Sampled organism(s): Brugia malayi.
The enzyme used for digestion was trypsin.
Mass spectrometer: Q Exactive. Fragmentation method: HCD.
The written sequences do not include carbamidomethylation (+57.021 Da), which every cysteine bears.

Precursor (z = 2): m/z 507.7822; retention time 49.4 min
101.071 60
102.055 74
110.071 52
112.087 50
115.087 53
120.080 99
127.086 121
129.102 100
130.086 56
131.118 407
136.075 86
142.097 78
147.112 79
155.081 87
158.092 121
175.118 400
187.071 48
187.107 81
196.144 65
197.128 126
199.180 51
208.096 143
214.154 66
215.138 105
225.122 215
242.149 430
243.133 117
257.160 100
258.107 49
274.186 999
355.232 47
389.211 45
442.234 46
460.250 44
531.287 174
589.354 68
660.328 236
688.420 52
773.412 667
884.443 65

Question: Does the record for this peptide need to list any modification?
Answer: No reportable modification.

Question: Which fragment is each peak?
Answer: y1+ at 175.118, y2+ at 274.186, y3+ at 389.211, y4+ at 460.250, y5+ at 531.287, y6+ at 660.328, y7+ at 773.412, b2+ at 242.149, b3+ at 355.232, y1-NH3+ at 158.092, y2-NH3+ at 257.160, y8-NH3+ at 884.443, b2-NH3+ at 225.122, a2+ at 214.154, internal AD at 187.071, internal LE-CO at 215.138, internal LE at 243.133, internal AAD at 258.107, imm. Q at 101.071, imm. E at 102.055, imm. R-NH3 at 112.087

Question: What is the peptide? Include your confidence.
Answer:
#1 LQLEAADVR - 0.99

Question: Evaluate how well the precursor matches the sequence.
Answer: The calculated m/z is 507.7826, so the error is -0.7 ppm.

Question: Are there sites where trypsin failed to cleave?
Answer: None.

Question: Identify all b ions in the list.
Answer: b2 and b3.

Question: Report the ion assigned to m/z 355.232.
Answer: mz=355.232; ion=b3+; description=the first 3 residues (LQL), charge 1+